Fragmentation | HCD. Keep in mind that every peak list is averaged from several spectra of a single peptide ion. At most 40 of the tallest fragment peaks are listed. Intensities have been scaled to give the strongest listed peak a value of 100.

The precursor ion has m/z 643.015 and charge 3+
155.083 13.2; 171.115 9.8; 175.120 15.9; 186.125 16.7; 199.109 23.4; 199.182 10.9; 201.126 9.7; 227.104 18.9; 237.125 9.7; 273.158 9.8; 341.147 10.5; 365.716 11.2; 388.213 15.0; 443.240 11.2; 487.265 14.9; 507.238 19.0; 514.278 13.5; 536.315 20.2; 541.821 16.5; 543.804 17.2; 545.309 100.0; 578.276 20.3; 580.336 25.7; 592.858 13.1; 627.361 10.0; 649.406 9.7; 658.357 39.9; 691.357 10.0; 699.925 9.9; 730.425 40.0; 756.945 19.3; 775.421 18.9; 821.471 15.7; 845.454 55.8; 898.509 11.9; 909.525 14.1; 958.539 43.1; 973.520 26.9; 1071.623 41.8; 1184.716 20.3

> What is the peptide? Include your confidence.
MGPENTLILIDGKPVSSR
Estimated probability: 0.99
Not ruled out: none in contention

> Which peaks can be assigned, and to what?
ion	m/z
int(GP)	155.08
y1	175.12
int(GK)	186.13
int(PE-CO)	199.11
int(PE)	227.10
y5 2+	273.16
int(PEN)	341.15
y7 2+	365.72
y10 2+	536.32
y5	545.31
y16 3+	580.34
y11 2+	592.86
y12 2+	649.41
y13 2+	699.93
y7	730.43
y14 2+	756.95
y15 2+	821.47
y8	845.45
y17 2+	898.51
y9	958.54
y10	1071.62
y11	1184.72